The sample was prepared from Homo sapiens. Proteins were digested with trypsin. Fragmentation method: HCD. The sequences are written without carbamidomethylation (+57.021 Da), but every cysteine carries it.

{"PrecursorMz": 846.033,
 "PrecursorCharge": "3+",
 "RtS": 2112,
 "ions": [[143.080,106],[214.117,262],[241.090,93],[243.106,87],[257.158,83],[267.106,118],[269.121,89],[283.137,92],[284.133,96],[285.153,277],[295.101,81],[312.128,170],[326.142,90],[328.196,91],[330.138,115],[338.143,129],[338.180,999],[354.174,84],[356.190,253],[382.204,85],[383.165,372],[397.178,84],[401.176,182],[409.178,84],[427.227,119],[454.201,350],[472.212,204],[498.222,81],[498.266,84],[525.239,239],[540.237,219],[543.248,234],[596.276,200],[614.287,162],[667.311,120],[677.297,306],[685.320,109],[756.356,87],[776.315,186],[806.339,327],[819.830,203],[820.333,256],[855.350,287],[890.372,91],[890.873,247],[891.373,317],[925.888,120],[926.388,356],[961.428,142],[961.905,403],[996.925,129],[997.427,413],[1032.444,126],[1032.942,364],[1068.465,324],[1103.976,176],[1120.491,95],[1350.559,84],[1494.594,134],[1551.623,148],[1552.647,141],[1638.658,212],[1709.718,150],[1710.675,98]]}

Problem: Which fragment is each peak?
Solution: 338.180 y2 +YR; 540.237 y4 +SD; 677.297 y5 +H; 806.339 y6 +E; 1494.594 y14; 1551.623 y15 +G; 776.315 y15 2+; 1638.658 y16 +S; 819.830 y16 2+; 855.350 y17 2+ +A; 890.873 y18 2+ +A; 926.388 y19 2+ +A; 961.905 y20 2+ +A; 997.427 y21 2+ +A; 1032.942 y22 2+ +A; 1068.465 y23 2+ +A; 1103.976 y24 2+ +A; 330.138 b5; 401.176 b6 +A; 472.212 b7 +A; 543.248 b8 +A; 614.287 b9 +A; 685.320 b10 +A; 756.356 b11 +A; 241.090 b4-H2O; 312.128 b5-H2O; 383.165 b6-H2O; 454.201 b7-H2O; 525.239 b8-H2O; 596.276 b9-H2O; 667.311 b10-H2O; 143.080 internal AA; 214.117 internal AAA; 243.106 internal GGAG; 267.106 internal EH; 285.153 internal AAAA; 820.333 y16 2+ isotope; 891.373 y18 2+ isotope

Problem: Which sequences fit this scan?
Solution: GGGSAAAAAAAAASGGAGSDN[Deamidated]SVEHSDYR 99%